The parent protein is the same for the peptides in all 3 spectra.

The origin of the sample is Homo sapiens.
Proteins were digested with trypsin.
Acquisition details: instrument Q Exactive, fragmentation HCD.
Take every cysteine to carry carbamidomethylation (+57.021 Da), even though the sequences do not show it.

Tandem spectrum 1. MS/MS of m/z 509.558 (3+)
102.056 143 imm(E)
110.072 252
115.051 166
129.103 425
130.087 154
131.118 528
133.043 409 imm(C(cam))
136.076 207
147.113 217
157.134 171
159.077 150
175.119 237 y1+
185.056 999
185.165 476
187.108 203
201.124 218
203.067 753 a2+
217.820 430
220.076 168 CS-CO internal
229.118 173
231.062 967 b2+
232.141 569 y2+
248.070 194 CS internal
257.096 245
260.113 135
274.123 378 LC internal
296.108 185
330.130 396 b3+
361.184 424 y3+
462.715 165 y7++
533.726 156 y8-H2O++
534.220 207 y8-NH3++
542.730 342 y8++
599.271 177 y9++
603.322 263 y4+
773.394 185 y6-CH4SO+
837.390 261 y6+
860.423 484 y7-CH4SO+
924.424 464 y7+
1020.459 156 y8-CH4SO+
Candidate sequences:
1. DDVLCSSM(ox)K(gg)EGR (0.99)

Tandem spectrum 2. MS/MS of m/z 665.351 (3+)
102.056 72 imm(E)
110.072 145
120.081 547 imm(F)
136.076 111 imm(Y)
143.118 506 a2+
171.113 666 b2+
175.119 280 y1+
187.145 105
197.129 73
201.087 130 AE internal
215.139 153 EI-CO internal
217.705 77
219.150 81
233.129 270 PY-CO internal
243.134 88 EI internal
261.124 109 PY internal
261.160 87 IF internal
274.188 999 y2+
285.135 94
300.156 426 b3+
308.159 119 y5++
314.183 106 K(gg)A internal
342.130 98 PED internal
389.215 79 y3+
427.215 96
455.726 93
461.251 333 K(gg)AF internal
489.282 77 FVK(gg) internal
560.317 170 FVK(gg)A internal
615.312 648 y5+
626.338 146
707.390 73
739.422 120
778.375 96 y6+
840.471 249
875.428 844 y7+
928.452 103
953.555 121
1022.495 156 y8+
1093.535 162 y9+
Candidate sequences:
1. VAEIFVK(gg)AFPYPEDVR (0.99)
Further peaks fit a co-eluting peptide: HFVIDSATGIITLSNLHR (3+, m/z 665.37): b2+ 285.135, y5+ 626.338, y6+ 739.422, y7+ 840.471, b9+ 928.452, y8+ 953.555

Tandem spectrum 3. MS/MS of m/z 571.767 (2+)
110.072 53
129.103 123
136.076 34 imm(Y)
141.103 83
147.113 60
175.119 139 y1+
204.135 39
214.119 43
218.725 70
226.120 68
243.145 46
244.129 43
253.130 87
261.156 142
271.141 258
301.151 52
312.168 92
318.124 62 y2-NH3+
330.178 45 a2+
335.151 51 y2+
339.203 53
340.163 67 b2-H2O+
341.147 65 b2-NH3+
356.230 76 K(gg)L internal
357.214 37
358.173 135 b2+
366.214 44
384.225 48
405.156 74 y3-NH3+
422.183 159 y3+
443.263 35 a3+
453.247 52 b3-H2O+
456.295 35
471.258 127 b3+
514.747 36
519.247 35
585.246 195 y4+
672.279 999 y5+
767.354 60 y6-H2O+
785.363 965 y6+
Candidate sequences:
1. DK(gg)LSYSCR (0.99)

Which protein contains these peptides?
Ciliogenesis and planar polarity effector 1 (CPLANE1, Q9H799).